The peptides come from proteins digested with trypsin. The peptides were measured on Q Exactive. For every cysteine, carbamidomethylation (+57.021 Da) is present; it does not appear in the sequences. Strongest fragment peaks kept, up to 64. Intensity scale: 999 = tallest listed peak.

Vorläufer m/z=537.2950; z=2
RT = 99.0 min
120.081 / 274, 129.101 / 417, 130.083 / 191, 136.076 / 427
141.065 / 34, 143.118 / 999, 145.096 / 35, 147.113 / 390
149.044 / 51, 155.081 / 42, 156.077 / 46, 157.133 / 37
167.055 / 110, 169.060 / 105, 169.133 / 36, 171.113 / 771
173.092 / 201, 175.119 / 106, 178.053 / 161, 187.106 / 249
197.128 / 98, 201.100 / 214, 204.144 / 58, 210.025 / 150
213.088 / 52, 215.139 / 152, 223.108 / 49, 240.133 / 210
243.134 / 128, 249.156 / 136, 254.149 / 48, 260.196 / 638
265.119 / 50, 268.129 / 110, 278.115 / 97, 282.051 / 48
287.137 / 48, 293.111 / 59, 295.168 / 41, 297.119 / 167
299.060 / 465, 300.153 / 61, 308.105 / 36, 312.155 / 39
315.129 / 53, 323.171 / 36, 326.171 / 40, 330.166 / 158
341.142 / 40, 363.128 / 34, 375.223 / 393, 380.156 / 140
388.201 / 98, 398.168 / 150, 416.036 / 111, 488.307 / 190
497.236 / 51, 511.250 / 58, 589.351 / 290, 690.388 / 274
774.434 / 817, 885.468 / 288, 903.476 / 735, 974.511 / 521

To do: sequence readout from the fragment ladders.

The precursor at m/z 537.2950 with charge 2+ has a neutral mass of 1072.575 Da.

y ladder as read from the C-terminus, with water plus a proton (19.018) as the base:
y1 147.113: +128.095 = K
y2 260.196: +113.083 = L/I
y3 375.223: +115.027 = D
y4 488.307: +113.084 = L/I
y5 589.351: +101.044 = T
y7 774.434: +185.083 = possibly A + N, or G + Q
y8 903.476: +129.042 = E
y9 974.511: +71.035 = A
From: last y ion; to: whole peptide (MH+); difference: 99.07 = V

b series, N-terminal residue first, counted from a proton (1.007):
b2 171.113: +170.106 = possibly A + V, or G + L/I
b3 300.153: +129.040 = E

These singly charged ions give only part of the sequence: VAE[185.083 Da]TLDLK. L stands for leucine or isoleucine, which have the same mass.

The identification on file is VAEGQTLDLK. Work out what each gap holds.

Gap 185.083 -> GQ (185.080)
Peptide mass: 1072.576 Da (calculated).

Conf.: 0.99
Assignments: a2 143.118 | y7 774.434 | b2 171.113 | y8 903.476 | y2 260.196 | y9 974.511 | y1-H2O 129.101 | y3 375.223 | y1 147.113 | y5 589.351 | y8-H2O 885.468 | y4 488.307 | EGQ-H2O internal 297.119 | TLD internal 330.166 | TL internal 215.139 | TL-H2O internal 197.128 | b3 300.153 | EGQ internal 315.129 | GQT internal 287.137 | TLD-H2O internal 312.155